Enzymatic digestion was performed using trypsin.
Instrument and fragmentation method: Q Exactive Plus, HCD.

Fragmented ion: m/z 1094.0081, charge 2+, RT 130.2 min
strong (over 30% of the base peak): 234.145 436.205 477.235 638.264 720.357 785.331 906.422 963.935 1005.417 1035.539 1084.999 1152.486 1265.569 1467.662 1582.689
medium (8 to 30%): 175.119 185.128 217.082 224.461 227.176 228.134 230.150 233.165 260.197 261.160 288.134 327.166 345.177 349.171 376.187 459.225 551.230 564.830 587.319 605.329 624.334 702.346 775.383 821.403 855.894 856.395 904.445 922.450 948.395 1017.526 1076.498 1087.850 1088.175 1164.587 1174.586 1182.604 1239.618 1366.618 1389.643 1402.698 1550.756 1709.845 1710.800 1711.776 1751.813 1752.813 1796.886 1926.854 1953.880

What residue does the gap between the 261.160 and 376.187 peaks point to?
The distance between the peaks is 115.027, which fits the residue mass of aspartate (D), 115.027.

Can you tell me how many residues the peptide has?
It contains 19 residues.

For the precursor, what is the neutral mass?
Applying (m/z − 1.00728) × 2 yields 2186.002 Da.

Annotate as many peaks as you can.
y_2 +SK = 234.145; y_3 +D = 349.171; y_4 +S = 436.205; y_5 +D = 551.230; y_6 +S = 638.264; y_7 +F = 785.331; y_8 +Y = 948.395; y_9 +G = 1005.417; y_10 +F = 1152.486; y_11 +L = 1265.569; y_12 +T = 1366.618; y_13 +T = 1467.662; y_14 +D = 1582.689; y_15 +K = 1710.800; y_15++ = 855.894; y_16++ +T = 906.422; y_17 +D = 1926.854; y_17++ = 963.935; b_2 +FL = 261.160; b_3 +D = 376.187; b_4 +T = 477.235; b_5 +K = 605.329; b_6 +D = 720.357; b_7 +T = 821.403; b_8 +T = 922.450; b_9 +L = 1035.539; b_10 +F = 1182.604; b_11 +G = 1239.618; b_12 +Y = 1402.698; b_13++ +F = 775.383; b_15 +SD = 1751.813; b_17 +SD = 1953.880; b_4-H2O = 459.225; b_5-H2O = 587.319; b_6-H2O = 702.346; b_8-H2O = 904.445; b_9-H2O = 1017.526; b_10-H2O = 1164.587; a_2 = 233.165; p-H2O++ = 1084.999; internal DT = 217.082; internal TK = 230.150; internal DTK-H2O = 327.166; internal DTK = 345.177; y_15++ 13C = 856.395; b_15 13C = 1752.813

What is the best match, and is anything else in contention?
FLDTKDTTLFGYFSDSDSK - confident

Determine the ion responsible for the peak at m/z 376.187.
The signal at m/z 376.187 is annotated b_3: the first 3 residues (FLD), charge 1+.

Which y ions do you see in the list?
y2, y3, y4, y5, y6, y7, y8, y9, y10, y11, y12, y13, y14, y15, y16 and y17.